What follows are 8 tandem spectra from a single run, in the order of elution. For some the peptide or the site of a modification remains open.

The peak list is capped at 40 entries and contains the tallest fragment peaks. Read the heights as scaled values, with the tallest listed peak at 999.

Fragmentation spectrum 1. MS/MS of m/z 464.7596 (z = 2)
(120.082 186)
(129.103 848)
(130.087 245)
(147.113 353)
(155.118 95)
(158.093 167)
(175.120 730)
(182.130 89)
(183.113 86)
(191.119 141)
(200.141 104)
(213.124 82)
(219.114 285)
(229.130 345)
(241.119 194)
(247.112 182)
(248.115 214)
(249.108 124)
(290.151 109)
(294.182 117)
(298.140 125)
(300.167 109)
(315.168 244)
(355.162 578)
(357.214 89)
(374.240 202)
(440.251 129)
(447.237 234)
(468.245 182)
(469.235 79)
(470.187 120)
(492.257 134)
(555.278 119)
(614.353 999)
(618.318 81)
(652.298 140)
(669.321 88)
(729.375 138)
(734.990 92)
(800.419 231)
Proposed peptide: no confident match

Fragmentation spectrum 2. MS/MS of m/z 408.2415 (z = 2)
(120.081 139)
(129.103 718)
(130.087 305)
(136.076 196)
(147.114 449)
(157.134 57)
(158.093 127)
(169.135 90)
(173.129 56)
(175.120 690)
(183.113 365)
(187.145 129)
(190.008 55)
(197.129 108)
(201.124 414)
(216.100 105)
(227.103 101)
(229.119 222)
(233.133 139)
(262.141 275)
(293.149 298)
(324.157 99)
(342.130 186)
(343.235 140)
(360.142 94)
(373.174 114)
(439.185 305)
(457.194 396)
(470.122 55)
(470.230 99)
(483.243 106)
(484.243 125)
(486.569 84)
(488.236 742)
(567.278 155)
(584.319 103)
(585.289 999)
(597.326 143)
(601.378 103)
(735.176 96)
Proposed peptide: no peptide assigned

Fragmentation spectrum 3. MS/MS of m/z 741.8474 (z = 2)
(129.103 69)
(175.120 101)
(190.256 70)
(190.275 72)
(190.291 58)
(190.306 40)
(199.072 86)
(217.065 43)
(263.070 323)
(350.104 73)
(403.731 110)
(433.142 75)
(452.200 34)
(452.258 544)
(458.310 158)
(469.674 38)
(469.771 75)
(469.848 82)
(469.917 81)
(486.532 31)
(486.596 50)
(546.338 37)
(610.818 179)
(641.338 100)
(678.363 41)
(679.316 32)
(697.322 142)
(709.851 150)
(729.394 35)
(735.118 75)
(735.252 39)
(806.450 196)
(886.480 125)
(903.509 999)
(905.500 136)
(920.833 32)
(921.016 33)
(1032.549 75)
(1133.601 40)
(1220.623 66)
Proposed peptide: no reliable match

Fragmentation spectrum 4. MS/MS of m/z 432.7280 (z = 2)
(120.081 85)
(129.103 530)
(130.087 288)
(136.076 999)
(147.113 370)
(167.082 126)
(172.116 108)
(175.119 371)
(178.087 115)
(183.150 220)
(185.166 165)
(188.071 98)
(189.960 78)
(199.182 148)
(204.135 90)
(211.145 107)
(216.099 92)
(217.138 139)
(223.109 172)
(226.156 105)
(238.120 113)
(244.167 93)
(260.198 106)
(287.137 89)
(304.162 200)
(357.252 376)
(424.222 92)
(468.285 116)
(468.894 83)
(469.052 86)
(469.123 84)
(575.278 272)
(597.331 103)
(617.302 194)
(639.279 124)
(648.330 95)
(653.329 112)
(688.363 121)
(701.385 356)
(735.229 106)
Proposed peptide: none found

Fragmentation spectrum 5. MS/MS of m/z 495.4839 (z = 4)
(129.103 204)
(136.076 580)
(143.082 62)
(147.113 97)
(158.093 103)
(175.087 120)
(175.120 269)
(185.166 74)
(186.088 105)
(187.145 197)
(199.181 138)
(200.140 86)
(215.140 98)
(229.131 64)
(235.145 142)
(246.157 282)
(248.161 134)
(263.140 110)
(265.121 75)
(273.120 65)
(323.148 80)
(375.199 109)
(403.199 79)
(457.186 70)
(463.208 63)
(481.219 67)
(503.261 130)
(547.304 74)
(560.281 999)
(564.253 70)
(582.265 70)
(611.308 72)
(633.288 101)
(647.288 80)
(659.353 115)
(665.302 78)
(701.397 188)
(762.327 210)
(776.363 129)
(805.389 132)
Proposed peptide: unassigned

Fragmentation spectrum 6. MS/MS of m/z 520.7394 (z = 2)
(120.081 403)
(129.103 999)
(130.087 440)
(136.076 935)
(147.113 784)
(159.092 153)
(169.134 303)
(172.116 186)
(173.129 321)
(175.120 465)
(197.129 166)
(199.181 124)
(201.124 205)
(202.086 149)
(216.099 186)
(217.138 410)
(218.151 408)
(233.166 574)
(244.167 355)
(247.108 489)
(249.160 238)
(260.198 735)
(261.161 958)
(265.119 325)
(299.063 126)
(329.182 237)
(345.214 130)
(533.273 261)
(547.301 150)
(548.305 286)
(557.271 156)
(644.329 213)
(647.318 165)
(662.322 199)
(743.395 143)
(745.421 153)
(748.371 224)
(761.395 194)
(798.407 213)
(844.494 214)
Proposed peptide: EYTNWEAK (0.95)
Assigned peaks:
* 147.113 = y1
* 218.151 = y2
* 533.273 = y4
* 647.318 = y5
* 748.371 = y6
* 129.103 = y1-H2O
* 130.087 = y1-NH3
* 201.124 = y2-NH3
* 329.182 = y3-H2O
* 265.119 = a2
* 136.076 = immonium Y
* 159.092 = immonium W

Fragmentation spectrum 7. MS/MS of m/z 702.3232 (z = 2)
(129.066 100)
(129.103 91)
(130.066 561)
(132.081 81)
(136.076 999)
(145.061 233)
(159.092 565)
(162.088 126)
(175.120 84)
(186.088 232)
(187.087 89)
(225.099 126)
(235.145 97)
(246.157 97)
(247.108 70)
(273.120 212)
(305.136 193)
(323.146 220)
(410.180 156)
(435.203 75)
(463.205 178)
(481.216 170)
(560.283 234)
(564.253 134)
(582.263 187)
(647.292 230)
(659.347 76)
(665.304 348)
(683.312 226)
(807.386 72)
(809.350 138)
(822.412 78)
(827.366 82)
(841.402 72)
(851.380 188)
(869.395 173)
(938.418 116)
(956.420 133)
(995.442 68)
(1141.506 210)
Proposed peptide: no peptide assigned

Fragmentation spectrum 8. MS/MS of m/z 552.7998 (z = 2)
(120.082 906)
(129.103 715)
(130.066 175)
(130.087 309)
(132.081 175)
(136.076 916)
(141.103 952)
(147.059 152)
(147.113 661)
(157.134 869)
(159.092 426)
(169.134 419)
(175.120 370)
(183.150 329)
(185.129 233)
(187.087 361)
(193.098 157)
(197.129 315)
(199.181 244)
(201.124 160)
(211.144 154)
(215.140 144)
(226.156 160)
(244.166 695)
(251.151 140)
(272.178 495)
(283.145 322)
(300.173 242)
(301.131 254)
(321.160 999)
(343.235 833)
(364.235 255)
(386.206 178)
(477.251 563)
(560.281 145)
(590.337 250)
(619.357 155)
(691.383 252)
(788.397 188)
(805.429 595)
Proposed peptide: LWNMVNVTK (0.70)
Assigned peaks:
* 147.113 = y1
* 691.383 = y6
* 805.429 = y7
* 300.173 = b2
* 129.103 = y1-H2O
* 130.087 = y1-NH3
* 788.397 = y7-NH3
* 272.178 = a2
* 159.092 = immonium W

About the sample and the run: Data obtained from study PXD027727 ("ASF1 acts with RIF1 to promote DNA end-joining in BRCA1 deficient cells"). Sample source (organism): Homo sapiens. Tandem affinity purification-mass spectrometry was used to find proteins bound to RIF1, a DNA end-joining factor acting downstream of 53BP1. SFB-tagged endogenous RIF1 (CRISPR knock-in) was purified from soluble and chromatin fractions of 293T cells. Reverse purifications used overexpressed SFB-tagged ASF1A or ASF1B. Digestion enzyme: trypsin. Instrument used: Q Exactive HF. Fragmentation used: HCD.